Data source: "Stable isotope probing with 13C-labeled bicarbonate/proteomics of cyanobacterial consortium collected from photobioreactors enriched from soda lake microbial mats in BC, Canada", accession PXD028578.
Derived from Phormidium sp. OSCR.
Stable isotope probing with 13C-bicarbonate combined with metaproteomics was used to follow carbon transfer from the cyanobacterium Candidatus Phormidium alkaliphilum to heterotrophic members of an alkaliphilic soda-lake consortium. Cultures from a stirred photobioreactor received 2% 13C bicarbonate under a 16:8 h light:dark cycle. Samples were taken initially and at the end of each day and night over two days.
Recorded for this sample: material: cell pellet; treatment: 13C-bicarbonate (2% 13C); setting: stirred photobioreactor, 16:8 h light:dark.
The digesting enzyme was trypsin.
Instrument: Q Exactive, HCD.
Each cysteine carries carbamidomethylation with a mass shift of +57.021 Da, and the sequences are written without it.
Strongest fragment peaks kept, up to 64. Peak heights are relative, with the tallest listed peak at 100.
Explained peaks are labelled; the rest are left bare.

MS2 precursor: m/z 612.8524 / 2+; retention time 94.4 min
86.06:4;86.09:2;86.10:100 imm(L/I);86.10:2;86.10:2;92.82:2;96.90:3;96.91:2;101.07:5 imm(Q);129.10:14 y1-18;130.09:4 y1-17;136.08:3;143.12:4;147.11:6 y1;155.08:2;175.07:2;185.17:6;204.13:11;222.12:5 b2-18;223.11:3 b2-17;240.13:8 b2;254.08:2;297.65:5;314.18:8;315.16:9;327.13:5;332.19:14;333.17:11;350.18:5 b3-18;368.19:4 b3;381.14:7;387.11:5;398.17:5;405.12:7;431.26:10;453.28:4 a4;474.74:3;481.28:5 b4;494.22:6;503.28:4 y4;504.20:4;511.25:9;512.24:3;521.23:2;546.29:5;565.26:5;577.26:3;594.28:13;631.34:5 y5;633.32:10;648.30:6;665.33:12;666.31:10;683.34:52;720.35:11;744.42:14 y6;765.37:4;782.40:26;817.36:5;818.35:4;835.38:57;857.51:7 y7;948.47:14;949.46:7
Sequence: [-17.0265]-QKQILQENLK
Chance of being right: 99%
Modifications: cyclisation to pyroglutamate on the N-terminus
Chemical formula: C54H93N15O17
Calculated monoisotopic mass: 1223.6874 Da
Error: +2.3 ppm
Share of listed intensity explained: 32%
Bonds covered: 6 of 9
Measured neutral mass: 1223.690 Da